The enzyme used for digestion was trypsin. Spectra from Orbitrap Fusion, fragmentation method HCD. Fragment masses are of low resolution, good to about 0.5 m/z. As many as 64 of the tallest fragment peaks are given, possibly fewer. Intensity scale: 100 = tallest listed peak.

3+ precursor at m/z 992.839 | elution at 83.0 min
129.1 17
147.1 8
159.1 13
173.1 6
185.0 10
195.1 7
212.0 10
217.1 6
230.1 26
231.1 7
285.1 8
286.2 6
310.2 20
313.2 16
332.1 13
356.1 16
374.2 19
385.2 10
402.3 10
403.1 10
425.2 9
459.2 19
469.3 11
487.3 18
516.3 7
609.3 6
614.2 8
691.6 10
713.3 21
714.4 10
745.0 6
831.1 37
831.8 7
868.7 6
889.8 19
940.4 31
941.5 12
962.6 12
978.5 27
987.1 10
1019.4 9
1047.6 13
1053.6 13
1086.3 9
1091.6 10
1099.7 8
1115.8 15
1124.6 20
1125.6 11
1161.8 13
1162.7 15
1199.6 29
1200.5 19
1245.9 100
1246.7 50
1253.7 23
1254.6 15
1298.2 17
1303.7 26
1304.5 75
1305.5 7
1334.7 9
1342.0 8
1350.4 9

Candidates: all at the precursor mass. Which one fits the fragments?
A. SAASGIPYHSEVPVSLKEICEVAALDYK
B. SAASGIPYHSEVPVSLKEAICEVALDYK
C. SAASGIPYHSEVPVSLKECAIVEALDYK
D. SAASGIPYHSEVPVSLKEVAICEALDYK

The peptide is SAASGIPYHSEVPVSLKEAICEVALDYK (B). b and y ions matched: 17 for A, 20 for B, 17 for C and 16 for D.

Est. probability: 99%
Interpreted peaks: y1-H2O+ at 129.1, y1+ at 147.1, b2+ at 159.1, b3-H2O+ at 212.0, b3+ at 230.1, y2+ at 310.2, b5-H2O+ at 356.1, b5+ at 374.2, y3+ at 425.2, b6-H2O+ at 469.3, b6+ at 487.3, y5+ at 609.3, y12++ at 691.6, y22+++ at 831.1, y23+++ at 868.7, y16++ at 889.8, y8+ at 940.4, y8+ isotope at 941.5, b19++ at 962.6, prec-H2O+++ at 987.1, b20++ at 1019.4, y9+ at 1053.6, y20++ at 1115.8, y10+ at 1124.6, y10+ isotope at 1125.6, b12+ at 1199.6, b12+ isotope at 1200.5, y22++ at 1245.9, y11+ at 1253.7, y11+ isotope at 1254.6, b26++ at 1334.7